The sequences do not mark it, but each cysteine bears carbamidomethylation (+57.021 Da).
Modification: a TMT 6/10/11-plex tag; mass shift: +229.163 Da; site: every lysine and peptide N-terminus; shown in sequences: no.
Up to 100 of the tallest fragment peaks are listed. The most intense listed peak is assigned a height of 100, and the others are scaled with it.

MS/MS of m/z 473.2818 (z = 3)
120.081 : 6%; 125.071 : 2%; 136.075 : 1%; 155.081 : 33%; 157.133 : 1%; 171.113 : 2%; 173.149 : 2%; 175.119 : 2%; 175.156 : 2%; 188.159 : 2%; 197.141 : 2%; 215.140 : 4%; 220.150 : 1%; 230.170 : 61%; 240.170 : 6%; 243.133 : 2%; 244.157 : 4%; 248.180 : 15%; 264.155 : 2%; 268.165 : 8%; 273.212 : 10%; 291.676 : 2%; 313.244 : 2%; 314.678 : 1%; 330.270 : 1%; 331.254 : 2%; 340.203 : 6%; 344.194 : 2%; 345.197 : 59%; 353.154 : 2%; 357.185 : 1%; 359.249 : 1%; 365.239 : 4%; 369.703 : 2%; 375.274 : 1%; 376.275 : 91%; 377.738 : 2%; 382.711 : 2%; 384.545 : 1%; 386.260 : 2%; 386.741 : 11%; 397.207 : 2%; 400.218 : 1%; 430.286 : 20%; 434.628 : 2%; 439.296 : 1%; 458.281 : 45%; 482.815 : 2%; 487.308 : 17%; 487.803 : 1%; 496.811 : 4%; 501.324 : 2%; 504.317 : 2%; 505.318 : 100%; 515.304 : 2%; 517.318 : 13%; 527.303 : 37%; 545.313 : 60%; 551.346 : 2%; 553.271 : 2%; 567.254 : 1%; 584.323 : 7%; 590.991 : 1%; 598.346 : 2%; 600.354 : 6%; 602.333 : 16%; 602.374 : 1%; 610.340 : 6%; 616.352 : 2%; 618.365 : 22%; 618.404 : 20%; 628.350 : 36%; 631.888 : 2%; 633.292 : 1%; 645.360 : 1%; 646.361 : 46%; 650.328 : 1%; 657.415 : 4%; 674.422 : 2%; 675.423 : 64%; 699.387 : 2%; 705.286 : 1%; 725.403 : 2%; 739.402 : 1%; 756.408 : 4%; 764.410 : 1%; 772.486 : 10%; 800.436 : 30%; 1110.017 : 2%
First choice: DLSTPGLEK
Match probability: 99%
PTMs: only the fixed ones
Chemical formula: C57[13C]8H110N12[15N]2O20
Monoisotopic mass: 1416.8230 Da
Share of listed intensity explained: 82%
Protein: Microtubule-associated protein 1B (MAP1B, P46821)
Residues: 1850-1858
Taxon: Homo sapiens
Observed mass: 1416.824 Da
Residues the ladder does not order: none
Fragment ions: 376.275 -> y1; 505.318 -> y2; 618.404 -> y3; 675.423 -> y4; 386.741 -> y5(2+); 345.197 -> b1; 458.281 -> b2; 545.313 -> b3; 646.361 -> b4; 800.436 -> b6; 359.249 -> y1-NH3; 487.308 -> y2-H2O; 244.157 -> y2-H2O(2+); 657.415 -> y4-H2O; 377.738 -> y5-H2O(2+); 527.303 -> b3-H2O; 628.350 -> b4-H2O; 725.403 -> b5-H2O; 430.286 -> a2; 517.318 -> a3; 618.365 -> a4; 155.081 -> internal PG; 171.113 -> internal GL; 215.140 -> internal LE-CO; 243.133 -> internal LE; 268.165 -> internal PGL; 397.207 -> internal PGLE; 230.170 -> cleaved tag

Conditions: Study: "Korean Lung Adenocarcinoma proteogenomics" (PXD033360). The sample analysed here came from Homo sapiens. The sample: material: lung tissue; clinical group: never-smoker lung adenocarcinoma without EGFR or ALK alteration; extract: tryptic peptides, high-pH reversed-phase fraction, global proteome; fraction: 15. Digestion enzyme: trypsin. Setup: Q Exactive, HCD.